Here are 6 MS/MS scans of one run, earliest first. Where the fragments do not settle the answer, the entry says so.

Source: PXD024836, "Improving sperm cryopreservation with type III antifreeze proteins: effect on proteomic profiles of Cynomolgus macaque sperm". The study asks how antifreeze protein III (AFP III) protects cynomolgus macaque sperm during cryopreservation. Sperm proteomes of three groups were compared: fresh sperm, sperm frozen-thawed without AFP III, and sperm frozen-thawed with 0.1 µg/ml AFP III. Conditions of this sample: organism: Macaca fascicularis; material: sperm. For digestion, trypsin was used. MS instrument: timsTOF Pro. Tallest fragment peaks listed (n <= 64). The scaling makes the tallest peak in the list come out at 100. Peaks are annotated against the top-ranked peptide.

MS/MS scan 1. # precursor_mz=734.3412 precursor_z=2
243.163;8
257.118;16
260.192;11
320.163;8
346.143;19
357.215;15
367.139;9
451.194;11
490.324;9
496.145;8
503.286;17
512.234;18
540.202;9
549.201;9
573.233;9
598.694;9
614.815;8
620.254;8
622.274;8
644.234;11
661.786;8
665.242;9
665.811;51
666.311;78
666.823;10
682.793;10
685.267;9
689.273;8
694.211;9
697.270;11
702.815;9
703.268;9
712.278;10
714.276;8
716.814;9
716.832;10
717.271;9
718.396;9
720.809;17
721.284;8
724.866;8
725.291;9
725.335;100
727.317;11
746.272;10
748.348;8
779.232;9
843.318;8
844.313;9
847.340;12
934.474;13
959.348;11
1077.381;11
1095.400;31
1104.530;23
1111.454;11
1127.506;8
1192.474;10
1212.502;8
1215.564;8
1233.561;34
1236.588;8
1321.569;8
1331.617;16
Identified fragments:
260.192  y(2) +LK
1104.530  y(9)
1233.561  y(10) +E
665.811  y(11)++ +P
451.194  b(4)
1095.400  b(9)
1321.569  b(11) +IL
1215.564  y(10)-H2O
346.143  b(3)-H2O
847.340  b(7)-H2O
1077.381  b(9)-H2O
725.335  precursor-H2O++
666.311  y(11)++ M+1
Ranking:
1. HPESWNNDDILK	almost certain, 99%
Explained intensity: 44%

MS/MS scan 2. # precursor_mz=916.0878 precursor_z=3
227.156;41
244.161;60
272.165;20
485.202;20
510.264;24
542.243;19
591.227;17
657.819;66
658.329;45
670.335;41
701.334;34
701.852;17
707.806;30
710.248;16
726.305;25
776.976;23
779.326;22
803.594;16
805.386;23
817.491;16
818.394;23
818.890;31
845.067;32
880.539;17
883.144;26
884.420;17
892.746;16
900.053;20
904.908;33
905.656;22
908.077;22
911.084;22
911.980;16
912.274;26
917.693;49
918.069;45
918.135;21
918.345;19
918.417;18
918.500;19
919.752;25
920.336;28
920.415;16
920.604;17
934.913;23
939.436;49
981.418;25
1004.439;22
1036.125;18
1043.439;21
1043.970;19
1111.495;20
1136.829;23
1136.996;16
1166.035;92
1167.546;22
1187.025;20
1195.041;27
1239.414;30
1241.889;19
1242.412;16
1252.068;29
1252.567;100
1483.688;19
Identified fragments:
244.161  y(2) +PK
657.819  y(12)++
701.334  y(13)++ +S
818.394  y(15)++ +FS
670.335  b(8)
939.436  b(11) +GPD
1111.495  b(13) +GD
1252.068  b(26)++
707.806  b(16)-H2O++
818.890  y(15)++ M+1
Ranking:
1. GSSGKPGVGPDGDFSSPGSGHYMLLDPK	about even, 60%
2. something unlisted	about even, 40%

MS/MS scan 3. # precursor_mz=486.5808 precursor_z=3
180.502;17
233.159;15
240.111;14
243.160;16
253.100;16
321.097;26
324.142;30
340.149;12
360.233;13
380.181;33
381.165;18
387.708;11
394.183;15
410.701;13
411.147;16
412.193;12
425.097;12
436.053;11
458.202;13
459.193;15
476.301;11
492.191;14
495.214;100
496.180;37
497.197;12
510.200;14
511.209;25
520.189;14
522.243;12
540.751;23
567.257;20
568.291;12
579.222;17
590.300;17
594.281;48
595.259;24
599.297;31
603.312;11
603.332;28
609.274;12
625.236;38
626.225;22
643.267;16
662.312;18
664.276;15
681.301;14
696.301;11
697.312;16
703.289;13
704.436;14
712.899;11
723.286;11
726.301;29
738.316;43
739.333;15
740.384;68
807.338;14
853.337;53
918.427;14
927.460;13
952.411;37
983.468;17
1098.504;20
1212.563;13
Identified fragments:
603.332  y(5)
740.384  y(6) +H
1098.504  y(9) +DGW
599.297  y(10)++ +V
360.233  b(3) +FIV
1212.563  b(10)
540.751  y(9)-H2O++
590.300  y(10)-H2O++
Ranking:
1. FIVDGWHEIDVK	highly likely, 90%
Explained intensity: 16%

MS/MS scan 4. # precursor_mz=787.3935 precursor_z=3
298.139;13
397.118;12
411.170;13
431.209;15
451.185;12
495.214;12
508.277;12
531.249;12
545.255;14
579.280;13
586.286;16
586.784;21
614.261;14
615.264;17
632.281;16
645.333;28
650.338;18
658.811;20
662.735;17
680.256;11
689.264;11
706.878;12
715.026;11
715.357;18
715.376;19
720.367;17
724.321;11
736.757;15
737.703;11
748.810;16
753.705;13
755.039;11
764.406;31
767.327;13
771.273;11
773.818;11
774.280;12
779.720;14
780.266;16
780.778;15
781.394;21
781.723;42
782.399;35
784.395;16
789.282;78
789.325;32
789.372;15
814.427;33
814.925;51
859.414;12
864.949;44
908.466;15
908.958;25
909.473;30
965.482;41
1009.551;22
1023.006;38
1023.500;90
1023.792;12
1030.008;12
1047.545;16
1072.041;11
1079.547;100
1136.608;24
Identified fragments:
508.277  y(4)
645.333  y(5) +H
782.399  y(6) +H
1136.608  y(10)
650.338  y(11)++ +Y
814.427  y(14)++ +TVQ
864.949  y(15)++ +T
908.466  y(16)++ +S
965.482  y(17)++ +N
1023.006  y(18)++ +D
1079.547  y(19)++ +L
431.209  b(4)
545.255  b(5) +N
632.281  b(6) +S
1047.545  y(19)-CH4SO++
614.261  b(6)-H2O
615.264  b(6)-NH3
781.394  precursor-H2O+++
781.723  precursor-NH3+++
814.925  y(14)++ M+1
1023.500  y(18)++ M+1
Ranking:
1. TTLDNSTTVQYAGLLHHLTM(ox)K	almost certain, 99%
Explained intensity: 48%

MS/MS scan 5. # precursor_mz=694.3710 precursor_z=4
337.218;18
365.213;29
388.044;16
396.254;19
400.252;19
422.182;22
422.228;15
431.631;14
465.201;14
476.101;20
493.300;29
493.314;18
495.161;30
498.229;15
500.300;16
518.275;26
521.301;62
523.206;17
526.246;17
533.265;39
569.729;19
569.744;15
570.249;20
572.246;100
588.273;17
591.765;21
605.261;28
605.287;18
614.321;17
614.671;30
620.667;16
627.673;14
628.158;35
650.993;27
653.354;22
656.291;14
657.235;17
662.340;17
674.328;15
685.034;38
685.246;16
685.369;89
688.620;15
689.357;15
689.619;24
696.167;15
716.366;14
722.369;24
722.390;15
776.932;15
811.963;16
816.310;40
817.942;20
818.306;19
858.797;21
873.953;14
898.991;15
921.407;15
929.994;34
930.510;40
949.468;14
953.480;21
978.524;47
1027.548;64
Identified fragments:
518.275  y(4)
929.994  y(16)++
978.524  y(17)++ +P
685.034  y(18)+++ +P
722.369  b(8)
685.369  y(18)+++ M+1
Ranking:
1. SNPPGLGVPPPQTLQLHSVTHVIEEK	about even, 60%
2. something unlisted	about even, 40%

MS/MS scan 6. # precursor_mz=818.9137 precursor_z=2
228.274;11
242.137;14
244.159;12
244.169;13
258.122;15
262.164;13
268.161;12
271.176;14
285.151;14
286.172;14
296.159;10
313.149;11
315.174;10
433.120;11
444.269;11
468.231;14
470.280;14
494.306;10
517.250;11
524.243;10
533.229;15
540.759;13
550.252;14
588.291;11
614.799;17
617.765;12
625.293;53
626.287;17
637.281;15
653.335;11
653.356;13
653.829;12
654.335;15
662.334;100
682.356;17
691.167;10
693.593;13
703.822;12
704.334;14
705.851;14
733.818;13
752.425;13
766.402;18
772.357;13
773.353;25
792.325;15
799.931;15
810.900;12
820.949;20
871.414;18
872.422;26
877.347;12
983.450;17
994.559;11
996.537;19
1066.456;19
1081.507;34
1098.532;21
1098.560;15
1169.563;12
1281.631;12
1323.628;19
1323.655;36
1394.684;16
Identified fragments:
244.169  y(2) +PK
625.293  y(5) +HED
772.357  y(6) +F
871.414  y(7) +V
1098.560  y(9) +NL
1323.655  y(12) +PGA
662.334  y(12)++
705.851  y(13)++ +S
653.335  b(7)
766.402  b(8) +L
1081.507  y(9)-NH3
653.829  y(12)-NH3++
296.159  b(3)-H2O
286.172  a(3)
313.149  internal SPGA
654.335  y(12)-NH3++ M+1
Ranking:
1. (ac)-ALSPGANLVFHEDPK	almost certain, 99%
Explained intensity: 36%